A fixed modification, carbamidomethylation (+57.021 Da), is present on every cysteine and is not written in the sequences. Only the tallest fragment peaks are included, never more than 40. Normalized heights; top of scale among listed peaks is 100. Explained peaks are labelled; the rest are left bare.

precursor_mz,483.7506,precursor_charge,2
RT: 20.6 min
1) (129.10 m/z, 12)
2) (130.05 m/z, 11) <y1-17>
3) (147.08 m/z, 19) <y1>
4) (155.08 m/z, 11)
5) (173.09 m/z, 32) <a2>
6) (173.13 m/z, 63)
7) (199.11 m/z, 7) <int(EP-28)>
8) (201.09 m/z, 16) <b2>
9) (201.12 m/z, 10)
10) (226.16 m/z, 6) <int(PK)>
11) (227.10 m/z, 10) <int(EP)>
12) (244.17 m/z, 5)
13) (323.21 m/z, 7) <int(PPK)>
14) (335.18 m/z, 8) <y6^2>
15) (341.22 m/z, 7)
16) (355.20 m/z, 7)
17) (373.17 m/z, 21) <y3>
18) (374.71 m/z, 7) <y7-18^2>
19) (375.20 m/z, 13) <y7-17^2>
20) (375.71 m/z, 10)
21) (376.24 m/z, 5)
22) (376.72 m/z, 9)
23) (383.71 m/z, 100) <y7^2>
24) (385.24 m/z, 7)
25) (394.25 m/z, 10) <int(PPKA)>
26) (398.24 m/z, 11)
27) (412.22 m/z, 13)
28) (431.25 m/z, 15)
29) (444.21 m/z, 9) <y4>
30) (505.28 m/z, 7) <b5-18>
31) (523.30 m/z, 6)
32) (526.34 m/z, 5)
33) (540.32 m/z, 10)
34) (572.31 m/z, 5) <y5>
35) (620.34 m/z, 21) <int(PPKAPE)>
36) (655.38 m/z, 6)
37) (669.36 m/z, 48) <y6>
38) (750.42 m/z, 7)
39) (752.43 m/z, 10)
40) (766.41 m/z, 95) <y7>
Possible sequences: {"AEPPKAPEQ": "99%"}
Mods: none
Calculated monoisotopic mass: 965.4818 Da
Precursor error: +5.0 ppm
Share of listed intensity explained: 67%
Bond coverage: 6 of 8
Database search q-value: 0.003
Protein: Brain acid soluble protein 1 (BASP1, P80723)
Position in protein: 98-106
Measured neutral mass: 965.487 Da
Specificity: one end was not made by the enzyme
Residues the ladder does not order: A1-E2, P7-E8

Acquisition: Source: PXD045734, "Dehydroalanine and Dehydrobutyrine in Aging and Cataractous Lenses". This one is from Homo sapiens. The sample: material: lens fiber cells; extract: urea-insoluble fraction; lens region: outer nucleus. Protein cleavage by trypsin. Fragmentation by HCD; spectra measured on Q Exactive.